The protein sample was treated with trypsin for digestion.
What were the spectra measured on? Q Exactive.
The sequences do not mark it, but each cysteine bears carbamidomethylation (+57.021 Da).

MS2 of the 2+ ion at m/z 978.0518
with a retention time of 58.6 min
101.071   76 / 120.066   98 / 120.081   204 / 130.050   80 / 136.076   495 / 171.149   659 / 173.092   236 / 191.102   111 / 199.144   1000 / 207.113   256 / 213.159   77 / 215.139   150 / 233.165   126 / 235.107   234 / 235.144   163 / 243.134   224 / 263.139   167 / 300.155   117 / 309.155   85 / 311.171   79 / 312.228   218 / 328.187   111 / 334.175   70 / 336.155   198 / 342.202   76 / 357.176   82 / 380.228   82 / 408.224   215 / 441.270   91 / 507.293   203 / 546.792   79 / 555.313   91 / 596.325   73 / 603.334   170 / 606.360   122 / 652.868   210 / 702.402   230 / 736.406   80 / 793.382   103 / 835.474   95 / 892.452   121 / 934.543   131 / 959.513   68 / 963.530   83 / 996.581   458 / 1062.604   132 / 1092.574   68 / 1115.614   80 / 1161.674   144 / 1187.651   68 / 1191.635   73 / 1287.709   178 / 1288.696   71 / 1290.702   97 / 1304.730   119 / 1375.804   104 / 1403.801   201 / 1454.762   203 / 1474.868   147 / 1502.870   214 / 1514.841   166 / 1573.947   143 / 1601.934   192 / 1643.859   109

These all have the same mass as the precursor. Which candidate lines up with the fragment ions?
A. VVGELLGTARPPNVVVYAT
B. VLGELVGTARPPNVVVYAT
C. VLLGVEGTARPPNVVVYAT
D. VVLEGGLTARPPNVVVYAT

D - VVLEGGLTARPPNVVVYAT.

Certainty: very strong, 99%
Matched peaks: [(120.066, "y1"), (136.076, "Y immonium"), (171.149, "a2"), (173.092, "y2-H2O"), (191.102, "y2"), (199.144, "b2"), (207.113, "int YA-CO"), (213.159, "int VL"), (215.139, "int LT"), (235.107, "int YA"), (235.144, "int VY-CO"), (243.134, "int LE"), (263.139, "int VY"), (300.155, "int LEG"), (309.155, "int PPN"), (311.171, "int PNV"), (312.228, "b3"), (334.175, "int VYA"), (336.155, "y3-H2O"), (342.202, "int VLE"), (357.176, "int LEGG"), (408.224, "int PPNV"), (441.270, "b4"), (507.293, "int PPNVV"), (555.313, "b6"), (606.360, "int PPNVVV"), (652.868, "b13++"), (702.402, "b14++"), (959.513, "y9"), (996.581, "b10"), (1115.614, "y10"), (1287.709, "y12"), (1304.730, "b13"), (1375.804, "a14"), (1403.801, "b14"), (1474.868, "a15"), (1502.870, "b15"), (1514.841, "y15"), (1573.947, "a16"), (1601.934, "b16"), (1643.859, "y16")]